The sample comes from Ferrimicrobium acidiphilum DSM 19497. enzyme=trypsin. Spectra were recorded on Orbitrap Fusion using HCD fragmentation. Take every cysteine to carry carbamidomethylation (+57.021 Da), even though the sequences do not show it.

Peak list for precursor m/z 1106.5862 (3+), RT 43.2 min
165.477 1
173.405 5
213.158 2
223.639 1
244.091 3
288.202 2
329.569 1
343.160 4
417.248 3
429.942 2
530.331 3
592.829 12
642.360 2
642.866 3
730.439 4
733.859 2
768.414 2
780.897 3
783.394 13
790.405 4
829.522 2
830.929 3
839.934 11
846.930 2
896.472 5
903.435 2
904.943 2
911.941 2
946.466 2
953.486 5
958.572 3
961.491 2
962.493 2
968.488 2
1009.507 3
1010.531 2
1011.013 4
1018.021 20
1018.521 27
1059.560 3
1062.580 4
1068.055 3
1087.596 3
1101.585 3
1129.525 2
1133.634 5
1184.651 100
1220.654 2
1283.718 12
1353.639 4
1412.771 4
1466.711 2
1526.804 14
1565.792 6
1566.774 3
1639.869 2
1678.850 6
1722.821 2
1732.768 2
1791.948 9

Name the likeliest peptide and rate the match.
VLLSGEGLHGVASSEELINEVPEEVTVIELR
Confidence in the match: 99%

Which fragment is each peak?
213.16 b2, 244.09 internal NE, 288.20 y2, 343.16 internal NEV, 417.25 y3, 530.33 y4, 592.83 y10++, 642.36 y11++, 642.87 y11++ isotope, 730.44 y6, 783.39 b16++, 829.52 y7, 830.93 b17-H2O++, 839.93 b17++, 896.47 b18++, 953.49 b19++, 958.57 y8, 1009.51 b20-NH3++, 1018.02 b20++, 1018.52 b20++ isotope, 1062.58 b11, 1087.60 y9, 1133.63 b12, 1184.65 y10, 1220.65 b13, 1283.72 y11, 1412.77 y12, 1526.80 y13, 1565.79 b16, 1639.87 y14, 1678.85 b17, 1791.95 b18